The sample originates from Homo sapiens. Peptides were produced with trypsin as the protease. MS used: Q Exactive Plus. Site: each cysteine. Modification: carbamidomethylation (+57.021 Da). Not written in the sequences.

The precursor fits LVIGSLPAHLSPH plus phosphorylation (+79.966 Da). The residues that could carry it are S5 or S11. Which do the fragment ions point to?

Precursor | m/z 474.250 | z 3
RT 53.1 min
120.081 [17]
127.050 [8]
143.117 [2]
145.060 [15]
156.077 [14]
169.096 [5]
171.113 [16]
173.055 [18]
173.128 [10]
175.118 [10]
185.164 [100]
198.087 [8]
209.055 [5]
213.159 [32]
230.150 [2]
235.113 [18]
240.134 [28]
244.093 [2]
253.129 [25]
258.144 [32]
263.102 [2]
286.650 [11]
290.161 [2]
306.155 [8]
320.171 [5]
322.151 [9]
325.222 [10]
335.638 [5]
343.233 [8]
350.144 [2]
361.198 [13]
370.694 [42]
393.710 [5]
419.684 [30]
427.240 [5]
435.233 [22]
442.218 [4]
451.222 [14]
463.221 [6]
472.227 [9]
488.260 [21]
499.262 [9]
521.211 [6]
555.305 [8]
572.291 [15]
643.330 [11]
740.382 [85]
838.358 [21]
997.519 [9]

A fit to y(5)++ at 335.638, y(7)++ at 419.684 and y(7) at 838.358 is obtained with S11 and not with S5. The location is S11: LVIGSLPAHLS[Phospho]PH.

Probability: 0.99
Fragment assignments: 156.08 (y(1)) | 253.13 (y(2)) | 335.64 (y(5)++) | 838.36 (y(7)) | 419.68 (y(7)++) | 213.16 (b(2)) | 322.15 (y(3)-H3PO4) | 435.23 (y(4)-H3PO4) | 572.29 (y(5)-H3PO4) | 286.65 (y(5)-H3PO4++) | 643.33 (y(6)-H3PO4) | 740.38 (y(7)-H3PO4) | 370.69 (y(7)-H3PO4++) | 427.24 (y(8)-H3PO4++) | 997.52 (y(10)-H3PO4) | 499.26 (y(10)-H3PO4++) | 185.16 (a(2)) | 127.05 (int(GS-H2O)) | 143.12 (int(IG-CO)) | 145.06 (int(GS)) | 169.10 (int(PA)) | 171.11 (int(IG)) | 240.13 (int(IGS-H2O)) | 258.14 (int(IGS)) | 306.16 (int(PAH))